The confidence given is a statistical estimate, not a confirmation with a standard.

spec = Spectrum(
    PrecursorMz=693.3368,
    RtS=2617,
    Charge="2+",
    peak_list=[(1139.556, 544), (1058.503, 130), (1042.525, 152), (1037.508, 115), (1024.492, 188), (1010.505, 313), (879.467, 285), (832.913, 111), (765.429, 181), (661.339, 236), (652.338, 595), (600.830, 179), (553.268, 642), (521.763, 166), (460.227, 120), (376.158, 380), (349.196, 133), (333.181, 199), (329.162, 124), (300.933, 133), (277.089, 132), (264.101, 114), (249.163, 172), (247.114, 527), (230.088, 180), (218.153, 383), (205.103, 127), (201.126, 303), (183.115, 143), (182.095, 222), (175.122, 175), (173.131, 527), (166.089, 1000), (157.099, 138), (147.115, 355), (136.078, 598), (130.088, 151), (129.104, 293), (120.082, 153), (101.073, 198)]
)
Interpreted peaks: y1-18 (129.104), y1-17 (130.088), Y immonium (136.078), y1 (147.115), int(VG) (157.099), b2-64 (183.115), y2-17 (201.126), y2 (218.153), b2 (247.114), int(M[+15.9949]E) (277.089), y3 (333.181), b3 (376.158), y5 (553.268), y6 (652.338), parent-64^2 (661.339), y7 (765.429), y8 (879.467), y9 (1010.505), y10 (1139.556)
Call: VM[+15.9949]EMNIVGYDAK [very high]
Formula: C59H96N14O20S2 | Calculated mass: 1384.6367 Da | Mass error: +16.1 ppm | Bonds covered: 9 of 11 | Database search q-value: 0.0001 | Measured neutral mass: 1384.659 Da

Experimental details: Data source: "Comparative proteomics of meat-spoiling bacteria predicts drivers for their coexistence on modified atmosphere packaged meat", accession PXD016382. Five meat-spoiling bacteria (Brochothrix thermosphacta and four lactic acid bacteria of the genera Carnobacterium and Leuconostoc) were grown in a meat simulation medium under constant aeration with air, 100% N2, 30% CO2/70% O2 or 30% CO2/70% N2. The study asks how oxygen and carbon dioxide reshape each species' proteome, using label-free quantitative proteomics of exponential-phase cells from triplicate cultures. Conditions of this sample: material: bacterial cells; medium: meat simulation medium; time: exponential growth phase. Digestion protease: trypsin. Acquired on Q Exactive HF-X with HCD.